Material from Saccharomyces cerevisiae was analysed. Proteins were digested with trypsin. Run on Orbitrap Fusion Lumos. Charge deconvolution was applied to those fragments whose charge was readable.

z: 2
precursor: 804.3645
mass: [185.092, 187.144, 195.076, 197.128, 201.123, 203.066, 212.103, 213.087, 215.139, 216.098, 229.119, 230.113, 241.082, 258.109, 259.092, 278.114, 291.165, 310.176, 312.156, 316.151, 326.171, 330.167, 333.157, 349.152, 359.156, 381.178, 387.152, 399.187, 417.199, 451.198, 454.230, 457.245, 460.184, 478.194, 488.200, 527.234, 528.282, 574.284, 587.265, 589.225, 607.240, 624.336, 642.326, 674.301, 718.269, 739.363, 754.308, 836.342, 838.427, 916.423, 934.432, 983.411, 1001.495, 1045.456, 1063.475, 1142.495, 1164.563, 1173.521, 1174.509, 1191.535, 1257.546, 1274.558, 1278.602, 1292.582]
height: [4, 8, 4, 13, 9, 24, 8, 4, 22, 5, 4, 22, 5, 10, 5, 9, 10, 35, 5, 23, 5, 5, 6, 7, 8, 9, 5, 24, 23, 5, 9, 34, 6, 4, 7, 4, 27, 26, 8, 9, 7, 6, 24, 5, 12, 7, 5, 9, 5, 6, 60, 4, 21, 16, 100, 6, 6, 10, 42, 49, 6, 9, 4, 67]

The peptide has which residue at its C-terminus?
The residue is lysine (K).

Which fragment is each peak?
187.14 internal IT-CO; 197.13 internal IT-H2O; 201.12 internal DI-CO; 203.07 b2; 212.10 internal TQ-H2O; 215.14 internal IT; 229.12 internal DI; 230.11 internal TQ; 241.08 internal EE-H2O; 258.11 internal QE; 259.09 internal EE; 278.11 internal YN; 310.18 y2; 312.16 internal DIT-H2O; 316.15 b3; 330.17 internal DIT; 333.16 internal NAF; 349.15 internal YNA; 359.16 internal TQE; 387.15 internal QEE; 399.19 b4-H2O; 417.20 b4; 457.25 y3; 478.19 internal EYNA; 488.20 internal TQEE; 528.28 y4; 587.27 y9-H2O 2+; 642.33 y5; 674.30 b6; 916.42 y7-H2O; 934.43 y7; 1045.46 y8-H2O; 1063.48 y8; 1173.52 y9-H2O; 1174.51 y9-NH3; 1191.54 y9; 1292.58 y10

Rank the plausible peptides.
SDITQEEYNAFYK, probability 99%

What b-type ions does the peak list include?
b2, b3, b4 and b6.

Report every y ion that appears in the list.
y2, y3, y4, y5, y7, y8, y9 and y10.

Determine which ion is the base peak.
m/z 1063.475: y8, the last 8 residues (EEYNAFYK), charge 1+.

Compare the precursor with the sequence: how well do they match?
m/z (calc) = 804.3648; error = -0.4 ppm.